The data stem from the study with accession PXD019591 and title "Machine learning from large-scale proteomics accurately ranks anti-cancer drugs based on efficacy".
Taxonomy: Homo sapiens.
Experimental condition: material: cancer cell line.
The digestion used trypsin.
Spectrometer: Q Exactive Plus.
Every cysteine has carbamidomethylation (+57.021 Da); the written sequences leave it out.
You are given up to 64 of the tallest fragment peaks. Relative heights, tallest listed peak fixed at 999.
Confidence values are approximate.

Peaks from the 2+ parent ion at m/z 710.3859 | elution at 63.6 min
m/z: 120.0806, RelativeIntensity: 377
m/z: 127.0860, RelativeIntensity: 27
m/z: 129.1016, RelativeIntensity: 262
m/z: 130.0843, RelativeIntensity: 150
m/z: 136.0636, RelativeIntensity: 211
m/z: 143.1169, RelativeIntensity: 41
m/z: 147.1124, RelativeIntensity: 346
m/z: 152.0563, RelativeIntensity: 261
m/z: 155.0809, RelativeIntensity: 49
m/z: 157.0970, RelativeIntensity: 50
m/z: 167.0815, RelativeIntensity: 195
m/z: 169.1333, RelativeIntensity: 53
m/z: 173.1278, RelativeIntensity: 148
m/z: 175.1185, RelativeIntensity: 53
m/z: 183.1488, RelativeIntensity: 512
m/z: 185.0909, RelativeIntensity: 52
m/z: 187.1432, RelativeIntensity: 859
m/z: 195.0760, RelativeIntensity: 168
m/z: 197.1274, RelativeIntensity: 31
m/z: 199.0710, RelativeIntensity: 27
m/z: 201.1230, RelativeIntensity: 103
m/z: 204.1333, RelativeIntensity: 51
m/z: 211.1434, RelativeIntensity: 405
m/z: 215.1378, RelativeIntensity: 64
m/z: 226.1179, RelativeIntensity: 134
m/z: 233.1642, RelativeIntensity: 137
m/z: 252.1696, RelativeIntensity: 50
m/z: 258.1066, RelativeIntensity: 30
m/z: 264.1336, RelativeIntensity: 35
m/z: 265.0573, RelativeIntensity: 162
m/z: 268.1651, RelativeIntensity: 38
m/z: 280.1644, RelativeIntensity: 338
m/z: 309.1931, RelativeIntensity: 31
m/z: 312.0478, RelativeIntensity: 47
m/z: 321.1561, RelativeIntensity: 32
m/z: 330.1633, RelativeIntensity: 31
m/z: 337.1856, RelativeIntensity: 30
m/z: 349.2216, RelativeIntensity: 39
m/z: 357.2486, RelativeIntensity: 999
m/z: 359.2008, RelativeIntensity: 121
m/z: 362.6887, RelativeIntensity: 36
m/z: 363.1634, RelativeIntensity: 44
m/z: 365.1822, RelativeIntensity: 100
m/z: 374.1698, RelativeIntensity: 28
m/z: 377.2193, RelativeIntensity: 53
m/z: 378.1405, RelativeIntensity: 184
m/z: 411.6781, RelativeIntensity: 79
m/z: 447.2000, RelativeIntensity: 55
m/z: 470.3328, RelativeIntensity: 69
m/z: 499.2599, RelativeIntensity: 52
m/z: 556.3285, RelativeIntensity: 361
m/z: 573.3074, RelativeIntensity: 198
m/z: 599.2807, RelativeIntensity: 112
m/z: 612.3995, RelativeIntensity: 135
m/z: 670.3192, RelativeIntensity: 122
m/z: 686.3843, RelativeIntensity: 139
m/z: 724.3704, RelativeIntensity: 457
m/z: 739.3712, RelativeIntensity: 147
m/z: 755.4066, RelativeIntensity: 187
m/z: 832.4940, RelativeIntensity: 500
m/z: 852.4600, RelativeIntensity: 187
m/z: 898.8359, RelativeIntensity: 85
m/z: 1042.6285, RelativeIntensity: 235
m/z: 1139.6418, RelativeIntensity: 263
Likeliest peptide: IPS(ph)PLGYAAIPIK
Reliability: 99%
Next best: none in contention
Mods: phosphorylation on S3
Elemental formula: C65H107N14O19P
Matched intensity: 47%
Species: Homo sapiens
Order not shown by the fragments: I1-P2, P4-L5, G6-Y7, P11-I12
Peak annotations:
m/z: 120.0806, RelativeIntensity: 377, label: ?
m/z: 127.0860, RelativeIntensity: 27, label: ?
m/z: 129.1016, RelativeIntensity: 262, label: y1-H2O
m/z: 130.0843, RelativeIntensity: 150, label: y1-NH3
m/z: 136.0636, RelativeIntensity: 211, label: ?
m/z: 143.1169, RelativeIntensity: 41, label: ?
m/z: 147.1124, RelativeIntensity: 346, label: y1
m/z: 152.0563, RelativeIntensity: 261, label: ?
m/z: 155.0809, RelativeIntensity: 49, label: ?
m/z: 157.0970, RelativeIntensity: 50, label: ?
m/z: 167.0815, RelativeIntensity: 195, label: ?
m/z: 169.1333, RelativeIntensity: 53, label: ?
m/z: 173.1278, RelativeIntensity: 148, label: ?
m/z: 175.1185, RelativeIntensity: 53, label: ?
m/z: 183.1488, RelativeIntensity: 512, label: a2
m/z: 185.0909, RelativeIntensity: 52, label: ?
m/z: 187.1432, RelativeIntensity: 859, label: ?
m/z: 195.0760, RelativeIntensity: 168, label: ?
m/z: 197.1274, RelativeIntensity: 31, label: ?
m/z: 199.0710, RelativeIntensity: 27, label: ?
m/z: 201.1230, RelativeIntensity: 103, label: ?
m/z: 204.1333, RelativeIntensity: 51, label: ?
m/z: 211.1434, RelativeIntensity: 405, label: b2
m/z: 215.1378, RelativeIntensity: 64, label: ?
m/z: 226.1179, RelativeIntensity: 134, label: ?
m/z: 233.1642, RelativeIntensity: 137, label: ?
m/z: 252.1696, RelativeIntensity: 50, label: ?
m/z: 258.1066, RelativeIntensity: 30, label: ?
m/z: 264.1336, RelativeIntensity: 35, label: ?
m/z: 265.0573, RelativeIntensity: 162, label: int(PS(ph))
m/z: 268.1651, RelativeIntensity: 38, label: int(PLG)
m/z: 280.1644, RelativeIntensity: 338, label: b3-H3PO4
m/z: 309.1931, RelativeIntensity: 31, label: ?
m/z: 312.0478, RelativeIntensity: 47, label: ?
m/z: 321.1561, RelativeIntensity: 32, label: ?
m/z: 330.1633, RelativeIntensity: 31, label: ?
m/z: 337.1856, RelativeIntensity: 30, label: ?
m/z: 349.2216, RelativeIntensity: 39, label: ?
m/z: 357.2486, RelativeIntensity: 999, label: y3
m/z: 359.2008, RelativeIntensity: 121, label: ?
m/z: 362.6887, RelativeIntensity: 36, label: ?
m/z: 363.1634, RelativeIntensity: 44, label: int(GYAA)
m/z: 365.1822, RelativeIntensity: 100, label: ?
m/z: 374.1698, RelativeIntensity: 28, label: ?
m/z: 377.2193, RelativeIntensity: 53, label: b4-H3PO4
m/z: 378.1405, RelativeIntensity: 184, label: b3
m/z: 411.6781, RelativeIntensity: 79, label: ?
m/z: 447.2000, RelativeIntensity: 55, label: ?
m/z: 470.3328, RelativeIntensity: 69, label: y4
m/z: 499.2599, RelativeIntensity: 52, label: ?
m/z: 556.3285, RelativeIntensity: 361, label: y11-H3PO4++
m/z: 573.3074, RelativeIntensity: 198, label: ?
m/z: 599.2807, RelativeIntensity: 112, label: ?
m/z: 612.3995, RelativeIntensity: 135, label: y6
m/z: 670.3192, RelativeIntensity: 122, label: ?
m/z: 686.3843, RelativeIntensity: 139, label: ?
m/z: 724.3704, RelativeIntensity: 457, label: ?
m/z: 739.3712, RelativeIntensity: 147, label: ?
m/z: 755.4066, RelativeIntensity: 187, label: ?
m/z: 832.4940, RelativeIntensity: 500, label: y8
m/z: 852.4600, RelativeIntensity: 187, label: b9-H3PO4
m/z: 898.8359, RelativeIntensity: 85, label: ?
m/z: 1042.6285, RelativeIntensity: 235, label: y10
m/z: 1139.6418, RelativeIntensity: 263, label: ?